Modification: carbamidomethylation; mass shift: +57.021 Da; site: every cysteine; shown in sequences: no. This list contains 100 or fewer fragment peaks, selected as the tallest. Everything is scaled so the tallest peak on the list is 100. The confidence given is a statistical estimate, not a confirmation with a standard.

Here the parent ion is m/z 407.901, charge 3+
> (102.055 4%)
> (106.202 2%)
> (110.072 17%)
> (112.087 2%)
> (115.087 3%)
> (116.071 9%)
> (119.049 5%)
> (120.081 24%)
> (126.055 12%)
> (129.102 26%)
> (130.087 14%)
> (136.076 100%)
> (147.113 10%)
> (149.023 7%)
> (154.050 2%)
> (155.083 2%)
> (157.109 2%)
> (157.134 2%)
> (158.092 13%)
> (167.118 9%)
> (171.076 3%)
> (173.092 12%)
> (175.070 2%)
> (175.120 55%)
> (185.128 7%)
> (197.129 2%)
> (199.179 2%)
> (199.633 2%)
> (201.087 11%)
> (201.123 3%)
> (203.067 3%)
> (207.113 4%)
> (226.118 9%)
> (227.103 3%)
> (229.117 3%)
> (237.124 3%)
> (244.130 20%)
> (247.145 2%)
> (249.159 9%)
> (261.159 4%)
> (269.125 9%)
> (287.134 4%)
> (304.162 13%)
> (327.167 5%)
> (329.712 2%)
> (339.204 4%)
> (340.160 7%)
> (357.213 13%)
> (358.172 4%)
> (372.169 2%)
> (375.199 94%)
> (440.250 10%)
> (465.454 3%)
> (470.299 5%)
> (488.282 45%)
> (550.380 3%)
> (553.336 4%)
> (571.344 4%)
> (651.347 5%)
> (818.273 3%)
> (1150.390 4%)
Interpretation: KDLLTYIAER - 0.99
Modified residues: none
Intensity explained: 66%
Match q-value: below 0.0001
Observed mass: 1220.681 Da
Stretches of unproven order: K1-D2
Fragment annotation: 102.055 [imm(E)] | 112.087 [imm(R-NH3)] | 136.076 [imm(Y)] | 157.109 [y1-H2O] | 157.134 [IA-CO internal] | 158.092 [y1-NH3] | 173.092 [AE-CO internal] | 175.120 [y1] | 185.128 [IA internal] | 201.087 [AE internal] | 201.123 [DL-CO internal] | 226.118 [b2-H2O] | 227.103 [b2-NH3] | 229.117 [DL internal] | 244.130 [b2] | 287.134 [y2-NH3] | 304.162 [y2] | 339.204 [b3-H2O] | 357.213 [b3] | 358.172 [y3-NH3] | 375.199 [y3] | 470.299 [b4] | 488.282 [y4] | 553.336 [b5-H2O] | 571.344 [b5] | 651.347 [y5]

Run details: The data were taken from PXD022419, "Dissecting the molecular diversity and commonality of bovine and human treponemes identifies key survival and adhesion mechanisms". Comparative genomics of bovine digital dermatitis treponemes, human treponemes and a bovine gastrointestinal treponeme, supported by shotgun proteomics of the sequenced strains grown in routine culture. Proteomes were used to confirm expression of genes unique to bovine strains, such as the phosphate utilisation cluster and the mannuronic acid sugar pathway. Conditions of this sample: material: cell pellet. Protease: trypsin. Spectra were acquired on Q Exactive.